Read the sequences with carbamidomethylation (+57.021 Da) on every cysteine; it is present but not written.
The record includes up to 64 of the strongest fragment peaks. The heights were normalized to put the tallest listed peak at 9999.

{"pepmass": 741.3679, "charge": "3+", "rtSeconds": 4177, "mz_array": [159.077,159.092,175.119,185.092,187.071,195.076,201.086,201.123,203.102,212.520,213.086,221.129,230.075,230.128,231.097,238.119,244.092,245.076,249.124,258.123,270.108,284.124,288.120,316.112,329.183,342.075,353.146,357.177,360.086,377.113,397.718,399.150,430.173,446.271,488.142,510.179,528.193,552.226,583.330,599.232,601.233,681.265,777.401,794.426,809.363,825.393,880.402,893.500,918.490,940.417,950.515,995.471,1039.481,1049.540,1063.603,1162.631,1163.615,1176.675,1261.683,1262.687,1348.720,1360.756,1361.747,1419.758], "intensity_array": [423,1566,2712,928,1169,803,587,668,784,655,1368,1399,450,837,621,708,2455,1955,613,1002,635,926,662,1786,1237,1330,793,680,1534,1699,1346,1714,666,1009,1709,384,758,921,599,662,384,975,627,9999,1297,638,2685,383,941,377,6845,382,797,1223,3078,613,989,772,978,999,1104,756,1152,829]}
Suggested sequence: ETADEAWAGDIIGVPNHGTLR, probability 0.99
Formula: C96H148N28O33
Theoretical neutral mass: 2221.0764 Da
Mass error: +2.5 ppm
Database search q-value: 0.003
Residues whose order the peaks leave open: E1-T2, A3-W7, G9-D10, P15-N16, G18-L20
Fragment assignments:
m/z 175.119: y1
m/z 446.271: y4
m/z 583.330: y5
m/z 794.426: y7
m/z 397.718: y7^2
m/z 893.500: y8
m/z 950.515: y9
m/z 1063.603: y10
m/z 1176.675: y11
m/z 1348.720: y13
m/z 1419.758: y14
m/z 231.097: b2
m/z 777.401: y7-NH3
m/z 213.086: b2-H2O
m/z 284.124: b3-H2O
m/z 399.150: b4-H2O
m/z 528.193: b5-H2O
m/z 599.232: b6-H2O
m/z 880.402: b17-NH3^2
m/z 203.102: a2
m/z 159.077: int(GT)
m/z 187.071: int(AD)
m/z 201.086: int(EA)
m/z 230.128: int(AW-CO)
m/z 244.092: int(AGD)
m/z 245.076: int(DE)
m/z 258.123: int(AW)
m/z 270.108: int(TAD-H2O)
m/z 288.120: int(TAD)
m/z 316.112: int(ADE)
m/z 357.177: int(AGDI)
m/z 430.173: int(WAGD)
m/z 159.092: immonium W

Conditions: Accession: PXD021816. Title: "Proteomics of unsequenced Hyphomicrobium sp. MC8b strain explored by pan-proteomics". The sample was prepared from Hyphomicrobium sp. MC8b. Protease for the digest: trypsin. Instrument | Q Exactive HF.